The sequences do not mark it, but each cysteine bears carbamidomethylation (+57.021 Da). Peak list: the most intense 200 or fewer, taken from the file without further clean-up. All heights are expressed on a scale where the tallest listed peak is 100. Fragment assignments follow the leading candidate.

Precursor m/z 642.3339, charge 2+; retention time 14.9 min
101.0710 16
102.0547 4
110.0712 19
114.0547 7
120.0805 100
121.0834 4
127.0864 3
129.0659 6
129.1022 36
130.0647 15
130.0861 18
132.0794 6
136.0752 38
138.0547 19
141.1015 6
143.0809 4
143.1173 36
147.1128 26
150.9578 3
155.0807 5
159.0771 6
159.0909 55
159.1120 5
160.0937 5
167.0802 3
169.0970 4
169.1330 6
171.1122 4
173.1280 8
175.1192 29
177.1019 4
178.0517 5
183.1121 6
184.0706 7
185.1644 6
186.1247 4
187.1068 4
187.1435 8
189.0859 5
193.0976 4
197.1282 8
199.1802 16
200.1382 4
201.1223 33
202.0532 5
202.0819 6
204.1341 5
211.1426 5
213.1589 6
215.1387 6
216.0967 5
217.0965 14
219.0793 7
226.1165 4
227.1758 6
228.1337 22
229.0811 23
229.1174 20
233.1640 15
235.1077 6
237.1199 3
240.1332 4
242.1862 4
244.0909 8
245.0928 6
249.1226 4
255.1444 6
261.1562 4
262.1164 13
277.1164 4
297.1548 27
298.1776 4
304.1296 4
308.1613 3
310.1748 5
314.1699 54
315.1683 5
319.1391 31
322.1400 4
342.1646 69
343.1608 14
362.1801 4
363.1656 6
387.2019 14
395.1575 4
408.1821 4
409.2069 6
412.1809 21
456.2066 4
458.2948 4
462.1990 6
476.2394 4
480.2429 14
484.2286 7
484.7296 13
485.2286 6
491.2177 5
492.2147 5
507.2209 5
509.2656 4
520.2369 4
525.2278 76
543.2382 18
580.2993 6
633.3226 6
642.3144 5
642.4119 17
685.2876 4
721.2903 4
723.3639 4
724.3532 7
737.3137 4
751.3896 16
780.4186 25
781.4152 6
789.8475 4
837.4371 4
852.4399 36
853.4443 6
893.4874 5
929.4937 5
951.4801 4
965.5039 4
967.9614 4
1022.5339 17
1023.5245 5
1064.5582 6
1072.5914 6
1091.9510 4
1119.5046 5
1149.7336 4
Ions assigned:
120.0805 Imm-F
852.4399 y8
129.1022 y1-H2O
319.1391 b3
147.1128 y1
130.0861 y1-NH3
1022.5339 b10
751.3896 y7
480.2429 y4
262.1164 b2
633.3226 p-H2O++
409.2069 y3
853.4443 y8 iso1
121.0834 Imm-F iso1
ID: FNGITGTIAFDK (confident, 99%)
Modifications: none; Elemental formula: C59H90N14O18; Mass error: -1.9 ppm; Intensity explained: 22%; Bonds covered: 8 of 11; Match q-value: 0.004; From protein: Metabotropic glutamate receptor-like protein E (grlE, Q54ET0); Position in protein: 360-371; Organism: Dictyostelium discoideum; Measured neutral mass: 1282.653 Da; Order not fixed by the main ion series: F1-N2, G6-I8

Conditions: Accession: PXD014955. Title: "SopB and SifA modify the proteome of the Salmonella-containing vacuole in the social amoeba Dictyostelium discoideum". Species listed for the study: Dictyostelium discoideum and Salmonella enterica subsp. enterica serovar Typhimurium str. 14028S. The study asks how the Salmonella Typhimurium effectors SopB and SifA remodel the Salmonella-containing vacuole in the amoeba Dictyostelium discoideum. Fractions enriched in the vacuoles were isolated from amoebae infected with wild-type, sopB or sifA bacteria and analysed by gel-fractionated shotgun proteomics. Conditions of this sample: fraction: gel slice 3. For digestion, trypsin was used. The instrument was Q Exactive, and the fragmentation method was HCD.